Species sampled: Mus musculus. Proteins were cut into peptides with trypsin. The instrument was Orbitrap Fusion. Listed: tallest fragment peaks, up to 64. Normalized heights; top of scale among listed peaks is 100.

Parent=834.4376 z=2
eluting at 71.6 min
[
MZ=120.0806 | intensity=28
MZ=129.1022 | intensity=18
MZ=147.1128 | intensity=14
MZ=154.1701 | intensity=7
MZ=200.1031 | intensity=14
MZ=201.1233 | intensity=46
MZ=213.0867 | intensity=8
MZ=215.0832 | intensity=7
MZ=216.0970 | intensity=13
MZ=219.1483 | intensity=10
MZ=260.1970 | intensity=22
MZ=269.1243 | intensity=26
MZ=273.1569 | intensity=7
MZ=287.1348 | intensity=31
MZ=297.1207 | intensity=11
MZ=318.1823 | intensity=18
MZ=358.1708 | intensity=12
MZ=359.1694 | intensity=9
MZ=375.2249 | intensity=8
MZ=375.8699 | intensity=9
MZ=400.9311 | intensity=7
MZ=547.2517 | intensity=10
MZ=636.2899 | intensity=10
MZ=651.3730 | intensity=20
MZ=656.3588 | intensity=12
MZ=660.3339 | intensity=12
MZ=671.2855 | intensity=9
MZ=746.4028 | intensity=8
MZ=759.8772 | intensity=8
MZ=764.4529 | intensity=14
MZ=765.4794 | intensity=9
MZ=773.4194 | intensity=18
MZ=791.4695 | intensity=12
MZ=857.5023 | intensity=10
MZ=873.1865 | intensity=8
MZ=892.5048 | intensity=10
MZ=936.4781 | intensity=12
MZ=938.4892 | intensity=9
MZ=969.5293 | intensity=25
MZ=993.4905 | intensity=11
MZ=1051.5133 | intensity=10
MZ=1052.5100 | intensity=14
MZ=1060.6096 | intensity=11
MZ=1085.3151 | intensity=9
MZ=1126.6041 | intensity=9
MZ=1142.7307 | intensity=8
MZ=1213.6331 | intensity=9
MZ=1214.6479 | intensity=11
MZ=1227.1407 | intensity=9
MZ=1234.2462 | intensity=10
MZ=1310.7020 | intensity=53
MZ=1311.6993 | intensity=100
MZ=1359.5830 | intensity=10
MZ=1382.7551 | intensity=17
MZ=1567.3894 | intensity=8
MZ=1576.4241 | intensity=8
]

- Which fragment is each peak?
  120.0806 = immonium F, 129.1022 = y1-H2O, 147.1128 = y1, 260.1970 = y2, 269.1243 = b3-H2O, 287.1348 = b3, 358.1708 = b4, 375.2249 = y3, 547.2517 = int(PSSFQ), 651.3730 = y5, 660.3339 = int(PSSFQL), 746.4028 = y13-H2O^2, 764.4529 = y6, 892.5048 = y7, 1126.6041 = y9, 1213.6331 = y10, 1310.7020 = y11

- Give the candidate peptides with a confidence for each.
  ASQAPSSFQLLYDLK
Chance of being right: 99%

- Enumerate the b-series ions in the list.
  b3 and b4.

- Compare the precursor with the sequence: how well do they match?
  Referenced to the computed m/z of 834.4356, the error is +2.4 ppm.

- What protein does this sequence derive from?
  C-1-tetrahydrofolate synthase, cytoplasmic (Mthfd1, Q922D8), residues 805 to 819.